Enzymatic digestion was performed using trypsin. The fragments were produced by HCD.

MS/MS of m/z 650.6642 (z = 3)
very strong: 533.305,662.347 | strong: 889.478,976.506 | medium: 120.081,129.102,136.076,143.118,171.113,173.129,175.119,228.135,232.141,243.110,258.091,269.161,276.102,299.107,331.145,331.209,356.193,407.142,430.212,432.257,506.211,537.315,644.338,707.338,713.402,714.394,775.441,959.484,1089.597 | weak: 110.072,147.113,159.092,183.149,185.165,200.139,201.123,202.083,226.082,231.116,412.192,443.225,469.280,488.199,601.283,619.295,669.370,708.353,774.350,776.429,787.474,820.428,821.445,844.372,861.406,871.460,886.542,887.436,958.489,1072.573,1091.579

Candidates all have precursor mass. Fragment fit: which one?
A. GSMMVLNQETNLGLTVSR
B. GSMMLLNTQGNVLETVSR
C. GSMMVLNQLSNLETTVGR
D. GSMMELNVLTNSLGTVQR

It is C, GSMMVLNQLSNLETTVGR. Tally of matched b and y ions: 7 for A, 3 for B, 13 for C and 3 for D.

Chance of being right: 99%
Assignments:
533.305 y5
662.347 y6
976.506 y9
889.478 y8
258.091 b3-H2O
276.102 b3
432.257 y4
1089.597 y10
356.193 int(LNQ)
243.110 int(NQ)
232.141 y2
331.209 y3
959.484 y9-NH3
175.119 y1
644.338 y6-H2O
228.135 int(LN)
407.142 b4
506.211 b5
173.129 int(LS-CO)
958.489 y9-H2O
201.123 int(LS)
200.139 int(LN-CO)
844.372 b8-NH3
202.083 int(SN)
871.460 y8-H2O
488.199 b5-H2O
231.116 int(MV)
443.225 int(NQLS)
601.283 b6-H2O
1072.573 y10-NH3
619.295 b6
469.280 int(LNQL)